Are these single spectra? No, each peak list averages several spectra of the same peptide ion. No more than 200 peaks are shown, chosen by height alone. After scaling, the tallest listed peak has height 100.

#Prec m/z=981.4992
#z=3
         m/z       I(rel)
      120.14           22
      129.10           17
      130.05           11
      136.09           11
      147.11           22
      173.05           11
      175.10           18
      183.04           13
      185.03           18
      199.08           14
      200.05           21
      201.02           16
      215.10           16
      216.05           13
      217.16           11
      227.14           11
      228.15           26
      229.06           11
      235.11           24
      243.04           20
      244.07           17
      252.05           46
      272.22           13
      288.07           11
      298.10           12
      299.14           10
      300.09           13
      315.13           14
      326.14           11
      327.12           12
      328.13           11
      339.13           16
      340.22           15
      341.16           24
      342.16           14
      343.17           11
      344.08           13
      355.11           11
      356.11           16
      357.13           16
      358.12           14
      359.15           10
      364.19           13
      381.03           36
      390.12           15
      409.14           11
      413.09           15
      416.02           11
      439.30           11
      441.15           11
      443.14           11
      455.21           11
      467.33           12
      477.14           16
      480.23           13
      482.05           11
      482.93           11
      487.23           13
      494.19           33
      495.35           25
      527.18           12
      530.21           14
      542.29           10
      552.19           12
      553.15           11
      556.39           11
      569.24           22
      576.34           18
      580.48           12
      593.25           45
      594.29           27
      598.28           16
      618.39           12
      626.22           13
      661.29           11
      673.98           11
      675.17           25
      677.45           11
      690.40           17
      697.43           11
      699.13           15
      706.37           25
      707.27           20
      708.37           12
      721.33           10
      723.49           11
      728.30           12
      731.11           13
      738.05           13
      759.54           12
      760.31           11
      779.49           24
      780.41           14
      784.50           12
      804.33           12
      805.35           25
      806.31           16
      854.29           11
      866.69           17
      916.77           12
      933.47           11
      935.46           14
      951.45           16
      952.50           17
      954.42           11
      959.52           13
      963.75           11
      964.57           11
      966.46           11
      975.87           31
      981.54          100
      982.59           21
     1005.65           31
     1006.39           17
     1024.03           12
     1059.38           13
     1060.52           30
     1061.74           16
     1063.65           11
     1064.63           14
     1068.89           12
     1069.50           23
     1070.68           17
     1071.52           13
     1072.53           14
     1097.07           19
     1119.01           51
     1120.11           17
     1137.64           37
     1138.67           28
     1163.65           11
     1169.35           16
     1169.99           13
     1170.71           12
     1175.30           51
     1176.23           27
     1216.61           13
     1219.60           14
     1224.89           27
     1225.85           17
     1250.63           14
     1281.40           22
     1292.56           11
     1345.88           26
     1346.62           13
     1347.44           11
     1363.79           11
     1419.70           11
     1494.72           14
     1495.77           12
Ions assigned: 129.10 y1-H2O, 147.11 y1, 227.14 y2-NH3, 244.07 y2, 252.05 b2, 341.16 y3, 381.03 b3, 455.21 y4, 467.33 b8++, 494.19 b4, 552.19 y5, 593.25 b5, 690.40 y6-H2O or y12++, 706.37 b6, 708.37 y6, 779.49 y7, 780.41 y7 iso1, 805.35 b7, 806.31 b7 iso1, 933.47 b8, 951.45 y9, 1005.65 y18++, 1069.50 y19++, 1119.01 y20++, 1137.64 y10, 1138.67 y10 iso1, 1224.89 y22++, 1250.63 y11, 1346.62 y24++, 1494.72 y13, 1495.77 y13 iso1
Potential peptides:
#1 NHELVLVQGMN(+0.98)LVDEIWGDARPNPPK	fairly confident
Modifications: deamidation on N11; Molecular formula: C130H204N36O40S; Bond coverage: 18 of 25

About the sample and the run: The sample material stems from Zea mays. The technique used to fragment the peptides was HCD. Expect fragment mass errors of up to 0.5 m/z.